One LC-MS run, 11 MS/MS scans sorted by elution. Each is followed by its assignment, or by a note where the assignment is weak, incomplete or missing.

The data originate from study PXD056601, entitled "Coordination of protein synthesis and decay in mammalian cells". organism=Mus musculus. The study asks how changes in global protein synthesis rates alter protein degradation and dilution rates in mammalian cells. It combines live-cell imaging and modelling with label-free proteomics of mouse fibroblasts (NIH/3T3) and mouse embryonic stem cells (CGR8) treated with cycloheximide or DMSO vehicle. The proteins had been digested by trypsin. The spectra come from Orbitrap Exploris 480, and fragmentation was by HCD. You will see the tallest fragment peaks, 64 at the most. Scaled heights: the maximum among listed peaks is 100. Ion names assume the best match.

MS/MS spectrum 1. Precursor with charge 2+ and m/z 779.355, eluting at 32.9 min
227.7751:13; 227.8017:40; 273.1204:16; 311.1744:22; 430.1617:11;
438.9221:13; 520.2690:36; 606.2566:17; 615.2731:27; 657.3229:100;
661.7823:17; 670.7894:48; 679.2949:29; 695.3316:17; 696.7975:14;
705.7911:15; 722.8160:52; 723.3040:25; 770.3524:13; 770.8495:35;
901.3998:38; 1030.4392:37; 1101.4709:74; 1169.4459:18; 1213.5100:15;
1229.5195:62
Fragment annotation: y4 = 520.2690; y8 = 1030.4392; y9 +A = 1101.4709; y11 +GA = 1229.5195; y11²⁺ = 615.2731; y12²⁺ +Q = 679.2949; y13²⁺ +S = 722.8160; b7 = 657.3229; b9 +ED = 901.3998; y11-H2O²⁺ = 606.2566; y12-NH3²⁺ = 670.7894; b3-H2O = 311.1744; precursor-H2O²⁺ = 770.3524; precursor-NH3²⁺ = 770.8495; int(SQG) = 273.1204
Proposed peptide: LSQGAAEEDHGC(+57.02)RK (confidence 0.99)
Modifications: carbamidomethylation on C12
Elemental formula: C61H100N22O24S
Intensity explained: 75%
Protein: C-type mannose receptor 2 (Mrc2, Q64449)
Position in protein: 509-522

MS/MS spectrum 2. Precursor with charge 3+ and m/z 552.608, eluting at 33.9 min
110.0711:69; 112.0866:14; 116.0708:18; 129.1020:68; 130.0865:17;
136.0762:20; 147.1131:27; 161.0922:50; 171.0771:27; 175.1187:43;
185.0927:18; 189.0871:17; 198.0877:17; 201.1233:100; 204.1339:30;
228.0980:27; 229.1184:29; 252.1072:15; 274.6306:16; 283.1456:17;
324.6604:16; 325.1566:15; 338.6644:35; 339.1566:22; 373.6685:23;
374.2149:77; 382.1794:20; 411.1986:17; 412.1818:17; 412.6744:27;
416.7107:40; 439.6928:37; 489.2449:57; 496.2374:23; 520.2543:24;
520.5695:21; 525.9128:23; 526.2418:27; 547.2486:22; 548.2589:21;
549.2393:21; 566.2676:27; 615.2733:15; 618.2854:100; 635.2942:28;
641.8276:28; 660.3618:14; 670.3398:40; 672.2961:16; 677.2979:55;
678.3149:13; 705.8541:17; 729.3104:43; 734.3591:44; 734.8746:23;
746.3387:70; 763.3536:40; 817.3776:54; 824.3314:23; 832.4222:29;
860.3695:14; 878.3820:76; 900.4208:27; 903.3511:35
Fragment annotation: y1 +K = 147.1131; y11²⁺ = 641.8276; y12²⁺ +G = 670.3398; y13²⁺ +A = 705.8541; y14²⁺ +G = 734.3591; b2 +TS = 189.0871; y1-H2O = 129.1020; y1-NH3 = 130.0865; b2-H2O = 171.0771; b3-H2O = 228.0980; a2 = 161.0922; R-NH3 immonium = 112.0866
Proposed peptide: TSGAGPNQQRPGETQK (confidence 0.90)
Modifications: none
Elemental formula: C66H110N24O26
Intensity explained: 18%
Protein: E3 ubiquitin-protein ligase RNF25 (Rnf25, Q9QZR0)
Position in protein: 316-331
Probably co-isolated: QSVNHQM(+15.99)AQEDAQR (3+), giving y1 = 175.1187; y3 = 374.2149; y4 = 489.2449; b5 = 566.2676; y5 = 618.2854; y6 = 746.3387; y7 = 817.3776

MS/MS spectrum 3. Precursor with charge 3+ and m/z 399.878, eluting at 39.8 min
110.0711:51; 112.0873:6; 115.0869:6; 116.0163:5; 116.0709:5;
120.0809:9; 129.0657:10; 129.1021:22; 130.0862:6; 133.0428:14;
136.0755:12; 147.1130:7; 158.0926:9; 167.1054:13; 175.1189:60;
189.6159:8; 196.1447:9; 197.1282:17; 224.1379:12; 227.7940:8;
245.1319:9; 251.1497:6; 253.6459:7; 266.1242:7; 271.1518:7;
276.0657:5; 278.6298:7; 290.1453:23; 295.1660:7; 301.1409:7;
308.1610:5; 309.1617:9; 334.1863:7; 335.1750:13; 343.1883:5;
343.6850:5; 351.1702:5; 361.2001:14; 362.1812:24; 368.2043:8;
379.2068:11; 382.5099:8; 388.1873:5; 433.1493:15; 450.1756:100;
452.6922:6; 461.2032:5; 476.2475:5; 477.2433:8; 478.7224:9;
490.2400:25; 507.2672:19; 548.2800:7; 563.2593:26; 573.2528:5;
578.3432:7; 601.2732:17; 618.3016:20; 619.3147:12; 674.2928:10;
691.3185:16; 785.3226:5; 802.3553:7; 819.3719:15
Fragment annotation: no ion series assigned
Proposed peptide: no peptide assigned
Seems to contain ions of: QIHQQLC(+57.02)DR (3+), giving y1 = 175.1189; y2 = 290.1453; b3 = 379.2068; y3 = 450.1756; b4 = 507.2672; y4 = 563.2593; y5 = 691.3185; y6 = 819.3719

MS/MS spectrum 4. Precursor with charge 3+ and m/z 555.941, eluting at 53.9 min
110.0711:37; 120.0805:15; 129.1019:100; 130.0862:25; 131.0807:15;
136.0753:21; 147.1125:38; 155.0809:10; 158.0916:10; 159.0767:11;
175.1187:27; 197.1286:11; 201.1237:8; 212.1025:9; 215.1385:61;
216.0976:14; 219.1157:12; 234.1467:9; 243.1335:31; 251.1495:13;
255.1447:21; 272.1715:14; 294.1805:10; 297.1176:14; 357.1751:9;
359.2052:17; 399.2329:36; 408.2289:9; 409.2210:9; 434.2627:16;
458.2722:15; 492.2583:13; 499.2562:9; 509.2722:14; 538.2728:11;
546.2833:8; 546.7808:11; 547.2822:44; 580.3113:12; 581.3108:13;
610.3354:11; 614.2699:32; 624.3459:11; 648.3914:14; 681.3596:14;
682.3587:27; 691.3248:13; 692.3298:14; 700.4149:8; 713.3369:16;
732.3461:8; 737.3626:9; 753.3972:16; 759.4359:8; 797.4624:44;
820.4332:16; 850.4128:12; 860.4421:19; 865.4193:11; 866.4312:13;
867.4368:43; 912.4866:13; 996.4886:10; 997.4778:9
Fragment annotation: no ion series assigned
Proposed peptide: unidentified
Seems to contain ions of: LENATATNFK (2+), giving y1 = 147.1125; b2 = 243.1335; y2 = 294.1805; b3 = 357.1751; y4 = 509.2722; y5 = 580.3113; y6 = 681.3596; y8 = 866.4312

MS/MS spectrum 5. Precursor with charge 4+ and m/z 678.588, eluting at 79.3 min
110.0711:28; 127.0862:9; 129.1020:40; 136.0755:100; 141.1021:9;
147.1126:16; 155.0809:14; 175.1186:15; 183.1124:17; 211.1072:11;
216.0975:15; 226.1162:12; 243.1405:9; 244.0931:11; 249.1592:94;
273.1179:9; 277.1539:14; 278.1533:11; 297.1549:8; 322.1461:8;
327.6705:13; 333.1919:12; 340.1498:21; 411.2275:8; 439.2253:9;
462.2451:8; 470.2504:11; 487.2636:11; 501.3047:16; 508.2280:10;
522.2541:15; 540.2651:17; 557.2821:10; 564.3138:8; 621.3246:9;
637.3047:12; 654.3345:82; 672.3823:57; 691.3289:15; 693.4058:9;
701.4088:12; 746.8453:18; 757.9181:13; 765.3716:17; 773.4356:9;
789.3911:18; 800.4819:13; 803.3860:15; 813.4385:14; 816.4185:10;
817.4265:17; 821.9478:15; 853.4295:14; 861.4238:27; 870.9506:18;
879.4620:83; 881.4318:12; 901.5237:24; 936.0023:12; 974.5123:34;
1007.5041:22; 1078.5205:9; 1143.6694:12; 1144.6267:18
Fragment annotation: y1 +K = 147.1126; y2 +W = 333.1919; y3 +H = 470.2504; y4 +S = 557.2821; y5 +P = 654.3345; y5²⁺ = 327.6705; y7 +AQ = 853.4295; y9 +GP = 1007.5041; b2 +(-17.03)-QV = 211.1072; b3 +E = 340.1498; b5 +VT = 540.2651; b13²⁺ = 746.8453; b14²⁺ +L = 803.3860; b16²⁺ +VG = 881.4318; y1-H2O = 129.1020; y5-NH3 = 637.3047; y6-NH3 = 765.3716; b5-H2O = 522.2541; b6-H2O = 621.3246; a2 = 183.1124; int(GPA) = 226.1162; int(PAQ) = 297.1549; int(PSHW) = 508.2280; H immonium = 110.0711
Proposed peptide: (-17.03)-QVEVTVHKGDQC(+57.02)QLVGPAQPSHWK (confidence 0.99)
Modifications: cyclisation to pyroglutamate on the N-terminus and carbamidomethylation on C12
Elemental formula: C119H183N35O36S
Intensity explained: 35%
Protein: Plectin (Plec, Q9QXS1)
Position in protein: 962-985

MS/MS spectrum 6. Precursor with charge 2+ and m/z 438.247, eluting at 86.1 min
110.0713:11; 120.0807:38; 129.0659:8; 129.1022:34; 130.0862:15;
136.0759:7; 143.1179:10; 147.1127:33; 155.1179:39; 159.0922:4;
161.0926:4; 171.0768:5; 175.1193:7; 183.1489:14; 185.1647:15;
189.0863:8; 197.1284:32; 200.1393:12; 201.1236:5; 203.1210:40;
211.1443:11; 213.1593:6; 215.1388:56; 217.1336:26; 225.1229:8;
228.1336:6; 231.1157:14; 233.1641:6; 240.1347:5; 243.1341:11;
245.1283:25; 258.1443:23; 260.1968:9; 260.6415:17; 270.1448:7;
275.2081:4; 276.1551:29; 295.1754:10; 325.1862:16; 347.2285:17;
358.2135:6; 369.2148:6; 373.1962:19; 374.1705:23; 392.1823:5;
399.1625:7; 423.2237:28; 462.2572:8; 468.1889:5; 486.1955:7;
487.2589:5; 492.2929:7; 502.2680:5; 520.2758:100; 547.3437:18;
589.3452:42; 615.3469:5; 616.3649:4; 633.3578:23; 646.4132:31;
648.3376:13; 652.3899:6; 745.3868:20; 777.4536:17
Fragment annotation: y1 +K = 147.1127; y2 +E = 276.1551; y3 +F = 423.2237; y4 +P = 520.2758; y4²⁺ = 260.6415; y5 +L = 633.3578; b2 +EI = 243.1341; y1-H2O = 129.1022; y1-NH3 = 130.0862; y2-H2O = 258.1443; y4-H2O = 502.2680; y5-H2O = 615.3469; b2-H2O = 225.1229; a2 = 215.1388; int(LPF) = 358.2135; int(PFE) = 374.1705; F immonium = 120.0807
Proposed peptide: EILPFEK (confidence 0.85); alternatively another sequence or form (confidence 0.15)
Modifications: none
Elemental formula: C42H66N8O12
Intensity explained: 43%
Protein: SAFB-like transcription modulator (Sltm, Q8CH25)
Position in protein: 602-608
Probably co-isolated: VMVSISLK (2+), giving b2 = 231.1157; y2 = 260.1968; y3 = 347.2285; y5 = 547.3437; y6 = 646.4132; y7 = 777.4536

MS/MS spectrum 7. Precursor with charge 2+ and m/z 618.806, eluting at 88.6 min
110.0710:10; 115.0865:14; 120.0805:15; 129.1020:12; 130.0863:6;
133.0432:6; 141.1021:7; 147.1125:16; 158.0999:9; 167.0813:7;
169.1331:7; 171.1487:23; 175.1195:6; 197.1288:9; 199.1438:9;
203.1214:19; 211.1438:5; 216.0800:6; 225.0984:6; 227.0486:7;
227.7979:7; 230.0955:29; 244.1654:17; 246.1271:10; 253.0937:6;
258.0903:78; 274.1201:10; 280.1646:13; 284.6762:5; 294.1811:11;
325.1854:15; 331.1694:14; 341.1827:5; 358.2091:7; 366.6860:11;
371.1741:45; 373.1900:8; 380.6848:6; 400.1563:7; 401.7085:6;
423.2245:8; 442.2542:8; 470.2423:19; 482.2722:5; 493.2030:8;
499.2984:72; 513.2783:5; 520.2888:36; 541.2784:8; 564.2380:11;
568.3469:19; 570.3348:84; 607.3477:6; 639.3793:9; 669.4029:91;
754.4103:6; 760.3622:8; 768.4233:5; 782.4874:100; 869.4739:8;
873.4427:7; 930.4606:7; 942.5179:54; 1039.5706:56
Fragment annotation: no ion series assigned
Proposed peptide: not identified
Seems to contain ions of: VVPC(+57.02)LVAPVAGR (2+), giving y1 = 175.1195; b2 = 199.1438; y5 = 499.2984; y6 = 570.3348; y7 = 669.4029; y8 = 782.4874; y9 = 942.5179; y10 = 1039.5706

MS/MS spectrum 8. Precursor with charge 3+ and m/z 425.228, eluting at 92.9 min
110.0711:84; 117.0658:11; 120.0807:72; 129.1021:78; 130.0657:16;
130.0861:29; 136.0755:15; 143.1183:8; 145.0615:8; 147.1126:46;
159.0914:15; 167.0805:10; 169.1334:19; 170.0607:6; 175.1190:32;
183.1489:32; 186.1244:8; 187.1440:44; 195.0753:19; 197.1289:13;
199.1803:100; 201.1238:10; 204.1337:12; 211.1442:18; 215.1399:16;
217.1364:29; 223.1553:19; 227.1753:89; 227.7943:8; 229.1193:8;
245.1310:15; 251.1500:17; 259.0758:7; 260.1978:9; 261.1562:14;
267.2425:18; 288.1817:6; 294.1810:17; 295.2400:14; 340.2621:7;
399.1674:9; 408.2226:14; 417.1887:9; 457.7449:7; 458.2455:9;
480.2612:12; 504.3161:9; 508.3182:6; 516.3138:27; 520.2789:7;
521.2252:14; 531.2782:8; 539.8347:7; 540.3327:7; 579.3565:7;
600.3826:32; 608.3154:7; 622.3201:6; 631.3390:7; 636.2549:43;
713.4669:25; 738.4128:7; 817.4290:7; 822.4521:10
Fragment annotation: no ion series assigned
Proposed peptide: no confident match

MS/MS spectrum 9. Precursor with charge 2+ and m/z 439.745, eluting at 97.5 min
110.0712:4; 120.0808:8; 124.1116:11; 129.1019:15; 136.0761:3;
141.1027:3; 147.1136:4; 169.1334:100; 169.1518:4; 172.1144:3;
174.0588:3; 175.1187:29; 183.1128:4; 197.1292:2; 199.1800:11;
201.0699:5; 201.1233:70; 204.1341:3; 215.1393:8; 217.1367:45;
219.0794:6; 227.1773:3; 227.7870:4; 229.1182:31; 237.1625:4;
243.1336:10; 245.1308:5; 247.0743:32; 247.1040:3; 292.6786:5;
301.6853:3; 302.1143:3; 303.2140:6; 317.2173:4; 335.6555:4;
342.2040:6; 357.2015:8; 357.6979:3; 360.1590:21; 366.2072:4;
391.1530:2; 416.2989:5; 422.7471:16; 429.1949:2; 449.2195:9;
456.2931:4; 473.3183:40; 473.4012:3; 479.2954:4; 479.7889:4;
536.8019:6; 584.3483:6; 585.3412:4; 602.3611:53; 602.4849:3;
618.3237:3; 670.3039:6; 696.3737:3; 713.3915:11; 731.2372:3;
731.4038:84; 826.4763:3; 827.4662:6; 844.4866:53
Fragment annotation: no ion series assigned
Proposed peptide: not identified
Seems to contain ions of: LMDLLEEGLKR (3+), giving y1 = 175.1187; b2 = 245.1308; y2 = 303.2140; b3 = 360.1590; y3 = 416.2989; y4 = 473.3183; y5 = 602.3611; y6 = 731.4038; y7 = 844.4866

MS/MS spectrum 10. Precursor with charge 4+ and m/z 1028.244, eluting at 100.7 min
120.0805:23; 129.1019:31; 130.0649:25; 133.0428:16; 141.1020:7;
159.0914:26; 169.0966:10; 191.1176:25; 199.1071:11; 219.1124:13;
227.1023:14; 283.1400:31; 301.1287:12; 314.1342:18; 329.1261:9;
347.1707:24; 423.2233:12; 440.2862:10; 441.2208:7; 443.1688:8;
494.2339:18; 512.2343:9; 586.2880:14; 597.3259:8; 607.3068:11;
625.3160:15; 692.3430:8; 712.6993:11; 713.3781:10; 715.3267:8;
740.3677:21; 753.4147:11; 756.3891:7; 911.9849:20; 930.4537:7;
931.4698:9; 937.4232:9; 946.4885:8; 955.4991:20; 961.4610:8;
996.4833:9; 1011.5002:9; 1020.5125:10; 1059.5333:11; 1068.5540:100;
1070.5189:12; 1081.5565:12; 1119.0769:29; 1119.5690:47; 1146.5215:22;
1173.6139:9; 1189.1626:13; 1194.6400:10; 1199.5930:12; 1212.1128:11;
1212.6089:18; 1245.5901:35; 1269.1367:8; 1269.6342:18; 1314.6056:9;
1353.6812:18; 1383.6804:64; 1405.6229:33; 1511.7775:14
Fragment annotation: y3 +FEK = 423.2233; y4 +Y = 586.2880; y5 +E = 715.3267; y7 +SK = 930.4537; y10 +PTA = 1199.5930; y12 +PS = 1383.6804; y12²⁺ = 692.3430; y13 +K = 1511.7775; y13²⁺ = 756.3891; y16²⁺ +PTI = 911.9849; y17²⁺ +S = 955.4991; y19²⁺ +PE = 1068.5540; y19³⁺ = 712.6993; y20²⁺ +T = 1119.0769; y21²⁺ +W = 1212.1128; y22²⁺ +N = 1269.1367; b2 +AF = 219.1124; b3 +Q = 347.1707; b4 +F = 494.2339; b10 = 1146.5215; b11 +V = 1245.5901; b12 +C(+57.02) = 1405.6229; b16²⁺ = 937.4232; y1-H2O = 129.1019; y17-H2O²⁺ = 946.4885; y18-NH3²⁺ = 1011.5002; y19-H2O²⁺ = 1059.5333; a2 = 191.1176; int(PA-CO) = 141.1020; int(PA) = 169.0966; int(TP) = 199.1071; int(PE) = 227.1023; int(PAN) = 283.1400; int(NW) = 301.1287; int(PES) = 314.1342; int(C(+57.02)PA) = 329.1261; int(PTIK) = 440.2862; int(C(+57.02)PAN) = 443.1688; int(PESPT) = 512.2343; int(PESPTI) = 625.3160; F immonium = 120.0805; C(cam) immonium = 133.0428; W immonium = 159.0914; y20²⁺ M+1 = 1119.5690; y21²⁺ M+1 = 1212.6089; y22²⁺ M+1 = 1269.6342
Proposed peptide: AFQFVETHGEVC(+57.02)PANWTPESPTIKPSPTASKEYFEK (confidence 0.99)
Modifications: carbamidomethylation on C12
Elemental formula: C187H273N45O58S
Intensity explained: 81%

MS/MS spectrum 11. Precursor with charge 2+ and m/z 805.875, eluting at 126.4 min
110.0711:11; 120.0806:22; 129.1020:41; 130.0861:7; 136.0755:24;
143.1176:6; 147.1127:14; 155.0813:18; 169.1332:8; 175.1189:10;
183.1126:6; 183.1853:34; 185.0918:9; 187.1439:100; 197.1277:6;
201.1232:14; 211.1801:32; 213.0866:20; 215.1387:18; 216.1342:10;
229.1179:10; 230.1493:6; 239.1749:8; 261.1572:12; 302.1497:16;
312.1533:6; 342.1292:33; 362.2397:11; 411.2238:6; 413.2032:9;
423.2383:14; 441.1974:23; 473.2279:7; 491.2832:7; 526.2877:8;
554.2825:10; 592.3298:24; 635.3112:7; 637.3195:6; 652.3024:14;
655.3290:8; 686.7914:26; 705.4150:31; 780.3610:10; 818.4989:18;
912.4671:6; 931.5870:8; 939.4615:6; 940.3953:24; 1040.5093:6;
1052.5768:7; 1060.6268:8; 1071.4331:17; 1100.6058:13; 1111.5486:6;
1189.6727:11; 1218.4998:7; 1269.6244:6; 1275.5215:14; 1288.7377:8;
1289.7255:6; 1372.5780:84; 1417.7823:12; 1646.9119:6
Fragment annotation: no ion series assigned
Proposed peptide: unknown
Seems to contain ions of: TLPDEVLTKEVEELILTESKK (3+), giving y1 = 147.1127; b2 = 215.1387; y3 = 362.2397; y4 = 491.2832; y5 = 592.3298; b6 = 655.3290; y6 = 705.4150; y7 = 818.4989; y8 = 931.5870; y9 = 1060.6268; y10 = 1189.6727; y11 = 1288.7377; y12 = 1417.7823; y14 = 1646.9119